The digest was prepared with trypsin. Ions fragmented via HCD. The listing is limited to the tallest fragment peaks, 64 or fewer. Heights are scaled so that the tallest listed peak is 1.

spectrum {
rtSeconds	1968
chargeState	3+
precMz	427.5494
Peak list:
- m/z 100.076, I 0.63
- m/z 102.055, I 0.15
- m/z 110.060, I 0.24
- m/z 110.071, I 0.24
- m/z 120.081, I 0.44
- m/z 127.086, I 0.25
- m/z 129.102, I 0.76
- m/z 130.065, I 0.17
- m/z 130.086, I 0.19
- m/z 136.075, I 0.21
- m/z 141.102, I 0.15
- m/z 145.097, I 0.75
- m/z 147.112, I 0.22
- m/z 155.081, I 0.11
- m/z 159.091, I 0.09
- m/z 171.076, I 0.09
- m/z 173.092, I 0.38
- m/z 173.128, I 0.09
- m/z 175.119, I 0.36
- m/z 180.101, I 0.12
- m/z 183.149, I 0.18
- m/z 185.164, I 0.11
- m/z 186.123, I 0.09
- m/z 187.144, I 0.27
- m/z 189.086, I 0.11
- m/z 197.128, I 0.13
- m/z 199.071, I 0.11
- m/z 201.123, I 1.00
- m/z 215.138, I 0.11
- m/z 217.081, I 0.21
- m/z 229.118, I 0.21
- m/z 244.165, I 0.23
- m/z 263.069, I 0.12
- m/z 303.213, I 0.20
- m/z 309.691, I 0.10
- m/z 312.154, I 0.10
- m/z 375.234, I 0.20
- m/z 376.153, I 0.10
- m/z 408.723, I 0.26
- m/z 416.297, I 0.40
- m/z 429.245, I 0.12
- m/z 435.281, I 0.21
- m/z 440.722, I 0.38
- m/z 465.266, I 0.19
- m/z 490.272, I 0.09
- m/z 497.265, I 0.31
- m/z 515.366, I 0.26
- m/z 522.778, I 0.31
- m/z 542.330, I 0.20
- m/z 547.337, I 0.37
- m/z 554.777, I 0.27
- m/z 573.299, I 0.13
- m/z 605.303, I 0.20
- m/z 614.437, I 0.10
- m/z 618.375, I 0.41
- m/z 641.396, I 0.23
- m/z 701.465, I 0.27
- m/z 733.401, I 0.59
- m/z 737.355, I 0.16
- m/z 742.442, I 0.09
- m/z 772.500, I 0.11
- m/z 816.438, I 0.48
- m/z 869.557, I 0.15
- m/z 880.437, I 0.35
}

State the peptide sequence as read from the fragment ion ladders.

Precursor at m/z 427.5494 and 3+, hence neutral mass 1279.626 Da.

y series, read from the C-terminus, starting from water plus a proton (19.018):
y1 147.112: +128.094 = K
y2 303.213: +156.101 = R
y3 416.297: +113.084 = L/I
y4 547.337: +131.040 = M
y5 618.375: +71.038 = A
y6 733.401: +115.026 = D
y7 880.437: +147.036 = M(+15.99)
Intact peptide (MH+) less the final y ion: 400.20 = unidentified residues

That gives {400.20}M(ox)DAMLRK; these steps do not settle the rest. Each L may be isoleucine.

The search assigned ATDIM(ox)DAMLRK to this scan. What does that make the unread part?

400.20 Da is ATDI, whose residues add up to 400.196.
Its calculated mass is 1279.626 Da, and the precursor gives 1279.626.

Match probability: 99%
Assigned peaks: 147.112 is y(1), 303.213 is y(2), 416.297 is y(3), 547.337 is y(4), 618.375 is y(5), 309.691 is y(5)++, 733.401 is y(6), 880.437 is y(7), 440.722 is y(7)++, 497.265 is y(8)++, 554.777 is y(9)++, 605.303 is y(10)++, 173.092 is b(2), 129.102 is y(1)-H2O, 130.086 is y(1)-NH3, 816.438 is y(7)-CH4SO, 408.723 is y(7)-CH4SO++, 465.266 is y(8)-CH4SO++, 522.778 is y(9)-CH4SO++, 573.299 is y(10)-CH4SO++, 155.081 is b(2)-H2O, 145.097 is a(2), 376.153 is internal DIM(ox)